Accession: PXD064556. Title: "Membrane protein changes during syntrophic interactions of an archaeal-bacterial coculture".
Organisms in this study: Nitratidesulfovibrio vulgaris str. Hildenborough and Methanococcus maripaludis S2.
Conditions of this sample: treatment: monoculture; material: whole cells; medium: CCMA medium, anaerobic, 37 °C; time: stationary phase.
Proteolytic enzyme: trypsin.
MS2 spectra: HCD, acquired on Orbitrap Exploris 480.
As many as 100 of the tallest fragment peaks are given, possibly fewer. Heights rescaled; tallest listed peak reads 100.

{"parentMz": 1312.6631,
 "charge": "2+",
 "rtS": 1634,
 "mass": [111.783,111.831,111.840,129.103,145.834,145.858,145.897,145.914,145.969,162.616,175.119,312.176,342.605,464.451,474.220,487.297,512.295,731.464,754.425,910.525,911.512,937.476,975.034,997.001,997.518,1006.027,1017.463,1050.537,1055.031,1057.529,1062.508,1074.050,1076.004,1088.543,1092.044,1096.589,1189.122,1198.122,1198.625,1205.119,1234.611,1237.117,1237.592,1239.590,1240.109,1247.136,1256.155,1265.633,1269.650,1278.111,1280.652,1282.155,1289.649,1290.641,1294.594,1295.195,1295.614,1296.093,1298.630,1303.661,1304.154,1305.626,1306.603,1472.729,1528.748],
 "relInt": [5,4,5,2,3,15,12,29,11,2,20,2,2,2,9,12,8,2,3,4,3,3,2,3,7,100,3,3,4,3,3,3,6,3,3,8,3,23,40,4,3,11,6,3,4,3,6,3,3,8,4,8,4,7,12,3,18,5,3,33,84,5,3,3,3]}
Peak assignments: 175.119 = y1; 312.176 = y2; 512.295 = y4; 754.425 = y6; 910.525 = y7; 937.476 = y16(2+); 997.001 = y17-18(2+); 997.518 = y17-17(2+); 1006.027 = y17(2+); 1050.537 = b11; 1055.031 = y18-17(2+); 1092.044 = y19(2+); 1096.589 = y9; 1189.122 = y21-18(2+); 1198.122 = y21(2+); 1198.625 = y21(2+) isotope; 1247.136 = y22-17(2+); 1280.652 = b13-18; 1298.630 = b13; 1303.661 = prec-18(2+); 1304.154 = prec-17(2+); 1528.748 = b15
Suggested sequence: GGDIVGDHSVIFTTEGERLELSHR - highly likely, 90% or GGDIVGDHTVIFTTDGERLELSHR - less likely, 5%
Molecular formula: C112H178N34O39
Calculated mass: 2623.2990 Da
Precursor error: +4.8 ppm
Bonds covered: 12 of 23
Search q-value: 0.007
Observed mass: 2623.312 Da
Order taken from the database: G1-D3, I4-V5, G6-D7, S9-I11, F12-T13, T14-E15, G16-E17, L19-E20, L21-S22